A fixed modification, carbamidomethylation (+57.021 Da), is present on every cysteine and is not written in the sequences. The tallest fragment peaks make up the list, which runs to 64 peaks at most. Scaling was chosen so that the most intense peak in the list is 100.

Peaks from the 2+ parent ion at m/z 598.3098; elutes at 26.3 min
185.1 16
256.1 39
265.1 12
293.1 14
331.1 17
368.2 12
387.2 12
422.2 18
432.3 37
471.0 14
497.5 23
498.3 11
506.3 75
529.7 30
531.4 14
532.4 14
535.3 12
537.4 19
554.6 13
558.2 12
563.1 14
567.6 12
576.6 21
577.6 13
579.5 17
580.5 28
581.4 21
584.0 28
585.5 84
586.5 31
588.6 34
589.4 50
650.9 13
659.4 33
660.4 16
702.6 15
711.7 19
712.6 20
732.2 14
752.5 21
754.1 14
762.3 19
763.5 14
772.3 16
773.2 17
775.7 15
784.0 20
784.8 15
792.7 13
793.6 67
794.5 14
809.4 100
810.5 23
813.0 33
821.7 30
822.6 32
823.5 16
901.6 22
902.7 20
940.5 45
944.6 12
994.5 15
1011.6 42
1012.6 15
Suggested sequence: ALAMGNTSGFVK [0.99]
Formula: C52H86N14O16S
Calculated mass: 1194.6067 Da
What each peak is:
185.1 b(2)+
256.1 b(3)+
387.2 b(4)+
432.3 y(4)-H2O+
471.0 y(9)++
506.3 y(10)++
537.4 y(5)+
563.1 y(11)++
589.4 parent-H2O++
659.4 b(7)+
660.4 b(7)+ M+1
752.5 y(7)+
809.4 y(8)+
810.5 y(8)+ M+1
940.5 y(9)+
994.5 y(10)-NH3+
1011.6 y(10)+
1012.6 y(10)+ M+1

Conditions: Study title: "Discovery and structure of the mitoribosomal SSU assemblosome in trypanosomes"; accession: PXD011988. Sample: Trypanosoma brucei brucei TREU927. Conditions of this sample: strain: TREU927; material: affinity-purified mitoribosomal small subunit assembly intermediate. Proteolysis: trypsin. Mass spectrometer used: LTQ Orbitrap Elite. Fragments were measured at unit resolution, so match them within 0.5 m/z.